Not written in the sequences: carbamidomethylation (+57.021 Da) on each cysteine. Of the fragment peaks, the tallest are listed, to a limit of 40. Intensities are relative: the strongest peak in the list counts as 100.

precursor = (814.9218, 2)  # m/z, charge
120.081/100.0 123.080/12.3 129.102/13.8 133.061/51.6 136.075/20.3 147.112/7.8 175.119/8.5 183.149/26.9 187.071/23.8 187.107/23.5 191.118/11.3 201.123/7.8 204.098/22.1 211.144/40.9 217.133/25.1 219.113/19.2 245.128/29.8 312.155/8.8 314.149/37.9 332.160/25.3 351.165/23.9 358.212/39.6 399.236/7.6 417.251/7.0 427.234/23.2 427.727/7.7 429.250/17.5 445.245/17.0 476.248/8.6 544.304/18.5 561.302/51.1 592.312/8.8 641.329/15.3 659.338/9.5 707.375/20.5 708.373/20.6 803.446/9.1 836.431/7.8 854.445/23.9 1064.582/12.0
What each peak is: y1+ +N 133.061 | y2+ +A 204.098 | y3+ +F 351.165 | y5+ +PL 561.302 | y6+ +F 708.373 | b3+ +DVP 312.155 | b6+ +FSI 659.338 | y2-NH3+ 187.071 | b6-H2O+ 641.329 | a2+ 187.107 | internal-PL-CO 183.149 | internal-FA-CO 191.118 | internal-SI 201.123 | internal-PL 211.144 | internal-PF-CO 217.133 | internal-FA 219.113 | internal-PF 245.128 | internal-PFS-H2O 314.149 | internal-PFS 332.160 | internal-FPL 358.212 | internal-PLFA 429.250 | internal-PFSI 445.245 | internal-PFSIVY 707.375 | imm F 120.081 | imm Y 136.075
Call: DVPFSIVYFPLFAN
Est. probability: 0.99
PTMs: none | Elemental formula: C82H113N15O20 | Mass error: +0.3 ppm | Matched intensity: 80% | Bond coverage: 7 of 13 | Residues whose order the peaks leave open: D1-P3, F4-I6, V7-Y8, P10-L11

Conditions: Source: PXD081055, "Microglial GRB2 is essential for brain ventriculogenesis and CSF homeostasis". The sample was sourced from Mus musculus. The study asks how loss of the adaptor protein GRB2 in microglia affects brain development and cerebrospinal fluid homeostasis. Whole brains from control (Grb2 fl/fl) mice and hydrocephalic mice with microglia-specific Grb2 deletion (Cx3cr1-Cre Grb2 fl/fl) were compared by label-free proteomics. The sample: material: whole brain; genotype: microglia-specific Grb2 knockout (Cx3cr1-Cre Grb2 fl/fl); health: hydrocephalus. The peptides result from digestion with trypsin. These are HCD spectra acquired on Q Exactive Plus.